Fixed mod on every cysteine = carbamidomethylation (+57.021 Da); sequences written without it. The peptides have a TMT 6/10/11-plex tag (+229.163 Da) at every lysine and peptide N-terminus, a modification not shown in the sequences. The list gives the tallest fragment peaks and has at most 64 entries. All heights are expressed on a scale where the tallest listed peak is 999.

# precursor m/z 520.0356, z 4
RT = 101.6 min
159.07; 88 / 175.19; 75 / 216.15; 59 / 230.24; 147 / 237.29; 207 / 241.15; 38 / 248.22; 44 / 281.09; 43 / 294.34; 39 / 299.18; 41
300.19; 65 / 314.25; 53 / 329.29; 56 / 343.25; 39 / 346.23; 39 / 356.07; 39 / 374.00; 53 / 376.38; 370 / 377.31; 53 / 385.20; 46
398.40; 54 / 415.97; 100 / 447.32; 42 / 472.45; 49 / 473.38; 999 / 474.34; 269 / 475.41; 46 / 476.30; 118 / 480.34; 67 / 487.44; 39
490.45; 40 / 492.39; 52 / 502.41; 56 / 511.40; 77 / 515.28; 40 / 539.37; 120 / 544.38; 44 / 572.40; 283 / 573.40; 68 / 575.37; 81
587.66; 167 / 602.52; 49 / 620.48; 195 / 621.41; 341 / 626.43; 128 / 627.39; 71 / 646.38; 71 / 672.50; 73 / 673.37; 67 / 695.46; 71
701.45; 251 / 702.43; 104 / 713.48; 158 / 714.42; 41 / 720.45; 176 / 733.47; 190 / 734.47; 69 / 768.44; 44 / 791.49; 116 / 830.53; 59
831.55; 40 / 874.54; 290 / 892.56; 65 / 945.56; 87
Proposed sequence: AGDVEEDASQLIFPK
How sure: confident
Next best: none
Mods: only the fixed ones
Chemical formula: C87[13C]8H151N19[15N]2O30
Calculated mass: 2076.1145 Da
Bond coverage: 7 of 14
Protein's organism: Homo sapiens
Neutral mass: 2076.113 Da
Order not fixed by the main ion series: A1-V4, A8-L11, F13-P14
Identified fragments:
| m/z | ion |
|---|---|
| 473.38 | y2+ or b3+ |
| 376.38 | y1+ |
| 572.40 | b4+ |
| 701.45 | b5+ |
| 237.29 | y2++ or b3++ |
| 620.48 | y3+ |
| 733.47 | y4+ |
| 720.45 | b12-H2O++ |
| 702.43 | b5+ 13C |
| 415.97 | b6++ |
| 945.56 | b7+ |
| 734.47 | y4+ 13C |
| 573.40 | b4+ 13C |
| 830.53 | b6+ |
| 377.31 | y1+ 13C |
| 831.55 | b6+ 13C |

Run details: The sample comes from Homo sapiens. Digestion: trypsin. Acquired on Orbitrap Fusion with HCD. Low-resolution MS/MS; allow 0.5 m/z on fragment masses.